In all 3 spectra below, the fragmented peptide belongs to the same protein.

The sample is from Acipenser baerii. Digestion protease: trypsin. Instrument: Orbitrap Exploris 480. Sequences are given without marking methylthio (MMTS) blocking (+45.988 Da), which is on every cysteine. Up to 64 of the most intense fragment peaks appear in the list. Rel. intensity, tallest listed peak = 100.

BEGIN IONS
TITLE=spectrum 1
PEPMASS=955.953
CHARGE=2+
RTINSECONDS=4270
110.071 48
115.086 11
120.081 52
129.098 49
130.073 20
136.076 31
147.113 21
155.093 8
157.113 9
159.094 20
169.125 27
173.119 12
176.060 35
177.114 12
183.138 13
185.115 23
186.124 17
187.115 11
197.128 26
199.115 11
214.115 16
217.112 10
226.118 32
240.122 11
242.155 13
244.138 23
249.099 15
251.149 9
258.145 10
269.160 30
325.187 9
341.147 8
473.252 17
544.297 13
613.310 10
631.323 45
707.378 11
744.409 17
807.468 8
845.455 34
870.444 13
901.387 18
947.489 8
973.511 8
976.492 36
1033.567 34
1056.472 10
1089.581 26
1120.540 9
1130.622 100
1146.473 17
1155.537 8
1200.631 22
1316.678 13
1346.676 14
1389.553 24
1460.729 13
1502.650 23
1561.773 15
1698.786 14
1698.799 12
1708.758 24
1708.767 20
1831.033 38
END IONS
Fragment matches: {"269.160": "y2", "473.252": "y4", "544.297": "y5", "631.323": "y6", "744.409": "y7", "845.455": "y8", "976.492": "y9", "1089.581": "y10", "1346.676": "y12", "1460.729": "y13", "1561.773": "y14", "251.149": "y2-H2O", "613.310": "y6-H2O", "110.071": "imm. H", "120.081": "imm. F"}
Peptide matches:
#1 TTM[Oxidation]TNEQLMTISAGFHL - 0.99

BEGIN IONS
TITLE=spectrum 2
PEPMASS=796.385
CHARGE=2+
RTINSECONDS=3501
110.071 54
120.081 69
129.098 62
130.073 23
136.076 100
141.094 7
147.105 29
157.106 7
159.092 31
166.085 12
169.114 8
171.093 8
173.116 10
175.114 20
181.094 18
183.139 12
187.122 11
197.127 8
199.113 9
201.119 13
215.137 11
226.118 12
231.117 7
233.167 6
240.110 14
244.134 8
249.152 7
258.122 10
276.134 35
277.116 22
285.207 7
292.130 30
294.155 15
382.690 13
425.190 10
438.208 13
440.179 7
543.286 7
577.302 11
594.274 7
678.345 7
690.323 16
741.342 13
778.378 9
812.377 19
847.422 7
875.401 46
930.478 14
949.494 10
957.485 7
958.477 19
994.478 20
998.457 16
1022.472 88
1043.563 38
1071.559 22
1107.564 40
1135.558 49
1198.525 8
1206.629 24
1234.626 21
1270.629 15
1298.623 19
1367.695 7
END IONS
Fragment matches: {"166.085": "y1", "543.286": "b5", "690.323": "b6", "875.401": "b8", "438.208": "b8^2", "1022.472": "b9", "1135.558": "b10", "1298.623": "b11", "276.134": "y2-H2O", "277.116": "y2-NH3", "440.179": "y3-NH3", "958.477": "b9-CH4SO", "1071.559": "b10-CH4SO", "1234.626": "b11-CH4SO", "994.478": "a9", "1107.564": "a10", "1270.629": "a11", "120.081": "imm. F", "136.076": "imm. Y"}
Peptide matches:
#1 DRVTAM[Oxidation]GQFIYQF - 0.99

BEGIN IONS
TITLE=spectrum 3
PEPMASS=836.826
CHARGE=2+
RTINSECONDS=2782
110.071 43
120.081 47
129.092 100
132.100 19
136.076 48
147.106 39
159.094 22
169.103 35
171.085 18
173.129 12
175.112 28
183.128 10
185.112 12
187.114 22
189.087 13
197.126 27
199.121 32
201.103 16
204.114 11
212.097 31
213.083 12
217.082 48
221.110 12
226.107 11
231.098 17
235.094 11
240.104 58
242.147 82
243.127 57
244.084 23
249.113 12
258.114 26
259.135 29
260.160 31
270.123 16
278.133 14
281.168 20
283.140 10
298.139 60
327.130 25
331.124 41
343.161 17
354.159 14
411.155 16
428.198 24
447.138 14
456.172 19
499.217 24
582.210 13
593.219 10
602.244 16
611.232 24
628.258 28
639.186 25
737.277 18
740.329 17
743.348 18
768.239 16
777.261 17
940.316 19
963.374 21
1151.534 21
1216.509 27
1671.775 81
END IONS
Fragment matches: {"132.100": "y1", "260.160": "y2", "217.082": "b2", "331.124": "b3", "499.217": "b5", "628.258": "b6", "777.261": "b7", "940.316": "b8", "411.155": "b4-NH3", "611.232": "b6-NH3", "189.087": "a2", "136.076": "imm. Y"}
Peptide matches:
#1 TDNPAECYGGTEEQL - 0.99

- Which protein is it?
  Serum albumin 2 (EOD39_11471, A0A662YVA5, Acipenser ruthenus).

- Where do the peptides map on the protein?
  DRVTAMGQFIYQF (192-204), TDNPAECYGGTEEQL (427-441), TTMTNEQLMTISAGFHL (601-617).

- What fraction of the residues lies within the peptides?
  Coverage by residue: 45 of 690 (7%).